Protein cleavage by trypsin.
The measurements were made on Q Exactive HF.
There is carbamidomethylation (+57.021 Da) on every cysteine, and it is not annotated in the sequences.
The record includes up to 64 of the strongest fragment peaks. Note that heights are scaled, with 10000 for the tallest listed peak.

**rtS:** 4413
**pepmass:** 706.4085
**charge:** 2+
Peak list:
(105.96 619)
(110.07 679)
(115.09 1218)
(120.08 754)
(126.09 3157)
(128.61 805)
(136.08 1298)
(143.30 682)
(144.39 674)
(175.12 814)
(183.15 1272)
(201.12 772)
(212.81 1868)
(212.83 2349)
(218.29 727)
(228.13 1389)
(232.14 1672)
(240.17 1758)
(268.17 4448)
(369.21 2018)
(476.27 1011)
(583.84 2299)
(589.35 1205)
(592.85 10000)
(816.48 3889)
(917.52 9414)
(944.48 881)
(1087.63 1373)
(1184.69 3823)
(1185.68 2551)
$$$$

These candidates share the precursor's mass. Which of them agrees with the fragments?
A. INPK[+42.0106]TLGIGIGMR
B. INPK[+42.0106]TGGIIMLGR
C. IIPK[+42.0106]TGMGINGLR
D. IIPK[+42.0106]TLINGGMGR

INPK[+42.0106]TGGIIMLGR, candidate B. Count the b and y ions that match: 8 for A, 10 for B, 1 for C and 2 for D.

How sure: 0.99
Annotated peaks: 126.09 is K(ac)-NH3 immonium | 175.12 is y(1) | 228.13 is b(2) | 232.14 is y(2) | 240.17 is int(PK[+42.0106]-CO) | 268.17 is int(PK[+42.0106]) | 369.21 is int(PK[+42.0106]T) | 476.27 is y(4) | 583.84 is y(11)-H2O²⁺ | 589.35 is y(5) | 592.85 is y(11)²⁺ | 816.48 is y(8) | 917.52 is y(9) | 1087.63 is y(10) | 1184.69 is y(11)